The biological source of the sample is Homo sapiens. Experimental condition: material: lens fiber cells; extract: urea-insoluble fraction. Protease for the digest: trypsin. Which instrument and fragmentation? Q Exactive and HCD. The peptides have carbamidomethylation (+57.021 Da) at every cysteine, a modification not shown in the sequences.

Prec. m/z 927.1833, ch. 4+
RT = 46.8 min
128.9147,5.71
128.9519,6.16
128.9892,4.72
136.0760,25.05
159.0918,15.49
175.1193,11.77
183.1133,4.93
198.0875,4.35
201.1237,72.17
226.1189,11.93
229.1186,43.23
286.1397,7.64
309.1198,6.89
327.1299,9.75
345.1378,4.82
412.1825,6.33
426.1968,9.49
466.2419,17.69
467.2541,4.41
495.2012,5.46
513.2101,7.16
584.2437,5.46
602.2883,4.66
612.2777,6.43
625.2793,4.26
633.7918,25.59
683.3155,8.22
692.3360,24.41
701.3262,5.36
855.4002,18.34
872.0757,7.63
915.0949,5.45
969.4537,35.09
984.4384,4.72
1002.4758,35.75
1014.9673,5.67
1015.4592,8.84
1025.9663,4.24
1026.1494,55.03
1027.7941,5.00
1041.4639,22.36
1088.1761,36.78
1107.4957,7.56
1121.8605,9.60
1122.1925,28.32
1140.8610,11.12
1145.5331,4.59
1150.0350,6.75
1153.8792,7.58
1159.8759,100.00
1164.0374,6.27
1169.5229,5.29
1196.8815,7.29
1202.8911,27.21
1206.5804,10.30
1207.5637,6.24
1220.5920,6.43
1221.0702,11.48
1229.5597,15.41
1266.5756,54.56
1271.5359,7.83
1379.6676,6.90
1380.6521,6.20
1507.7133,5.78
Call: unknown
Observed mass: 3704.704 Da